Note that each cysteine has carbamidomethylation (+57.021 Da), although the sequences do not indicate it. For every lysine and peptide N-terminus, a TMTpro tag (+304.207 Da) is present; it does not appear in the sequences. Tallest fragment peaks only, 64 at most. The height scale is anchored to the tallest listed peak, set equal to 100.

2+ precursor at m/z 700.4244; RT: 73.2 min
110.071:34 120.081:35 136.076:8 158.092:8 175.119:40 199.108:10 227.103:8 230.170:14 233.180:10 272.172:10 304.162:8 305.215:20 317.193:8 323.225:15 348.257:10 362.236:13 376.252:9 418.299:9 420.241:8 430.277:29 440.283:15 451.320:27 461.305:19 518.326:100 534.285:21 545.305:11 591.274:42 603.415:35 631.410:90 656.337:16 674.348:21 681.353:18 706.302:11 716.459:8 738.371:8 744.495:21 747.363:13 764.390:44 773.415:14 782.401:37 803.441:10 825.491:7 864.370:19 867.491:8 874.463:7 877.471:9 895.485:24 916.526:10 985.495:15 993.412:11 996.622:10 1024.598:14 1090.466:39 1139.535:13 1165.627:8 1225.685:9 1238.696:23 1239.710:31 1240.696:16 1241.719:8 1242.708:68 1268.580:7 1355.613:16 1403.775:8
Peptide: AGPCILPIVR (0.90)
Mods: only the fixed ones | Molecular formula: C57[13C]7H111N15[15N]2O15S | Calculated mass: 1398.8342 Da | Mass error: +0.0 ppm | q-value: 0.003 | From protein: Activated CDC42 kinase 1 (Tnk2, Q5U2X5) | Organism: Rattus norvegicus | Residues whose order the peaks leave open: G2-I5, P7-V9
Fragment ions: y1 = 175.12, cleaved tag = 305.22, y9 = 1024.60, b5 = 803.44, a1 = 348.26, b6 = 916.53, b1 = 376.25, y1-NH3 = 158.09

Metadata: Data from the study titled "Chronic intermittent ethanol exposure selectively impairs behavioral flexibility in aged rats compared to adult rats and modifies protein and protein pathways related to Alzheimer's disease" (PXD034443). Material from Rattus norvegicus was analysed. Recorded for this sample: material: hippocampus; time: aged (70 weeks old at start); tmt mix: ethanol gavage and water gavage rats; fraction: 15. The proteins underwent trypsin digestion. Spectrometer: Q Exactive HF.